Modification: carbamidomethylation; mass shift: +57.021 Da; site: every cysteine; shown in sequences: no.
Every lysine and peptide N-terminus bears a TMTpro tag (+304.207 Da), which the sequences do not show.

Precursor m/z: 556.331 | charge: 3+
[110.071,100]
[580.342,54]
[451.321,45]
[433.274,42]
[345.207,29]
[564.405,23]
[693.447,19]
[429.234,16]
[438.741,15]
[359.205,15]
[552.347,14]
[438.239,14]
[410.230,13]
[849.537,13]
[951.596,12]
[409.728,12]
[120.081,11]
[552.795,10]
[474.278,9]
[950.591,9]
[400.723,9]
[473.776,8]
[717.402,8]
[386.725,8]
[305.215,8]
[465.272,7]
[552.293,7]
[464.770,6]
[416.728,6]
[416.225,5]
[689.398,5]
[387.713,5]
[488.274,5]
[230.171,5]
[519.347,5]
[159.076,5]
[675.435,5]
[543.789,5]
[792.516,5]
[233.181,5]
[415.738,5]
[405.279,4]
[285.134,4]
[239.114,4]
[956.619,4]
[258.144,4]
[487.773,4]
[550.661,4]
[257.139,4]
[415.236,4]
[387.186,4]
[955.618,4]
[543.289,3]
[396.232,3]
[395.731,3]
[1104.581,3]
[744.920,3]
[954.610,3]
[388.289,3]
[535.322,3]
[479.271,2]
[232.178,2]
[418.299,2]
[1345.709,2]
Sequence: QFHTGVEIK
How sure: 99%
Next best: none in contention
Modifications: only the fixed ones; Intensity explained: 72%; Bonds covered: 8 of 8; Stretches of unproven order: none
Marked peaks:
y1: 451.32
y2: 564.41
y3: 693.45
y4: 792.52
y5: 849.54
y6: 950.59
b1: 433.27
b2: 580.34
b3: 717.40
b3++: 359.21
b4++: 409.73
b5++: 438.24
b6++: 487.77
b7++: 552.29
y3-H2O: 675.44
y7-H2O++: 535.32
b4-H2O++: 400.72
b5-H2O++: 429.23
b7-H2O++: 543.29
a1: 405.28
a2: 552.35
p-NH3+++: 550.66
int. TG: 159.08
int. HT: 239.11
int. FH-CO: 257.14
int. TGV: 258.14
int. FH: 285.13
int. TGVE: 387.19
imm. H: 110.07
imm. F: 120.08
intact tag: 305.22
b5++ isotope: 438.74

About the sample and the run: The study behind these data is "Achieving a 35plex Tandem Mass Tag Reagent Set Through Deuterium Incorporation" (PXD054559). The sample was obtained from Homo sapiens. Experimental condition: material: cells. Protease: trypsin. MS2 fragmentation method: HCD.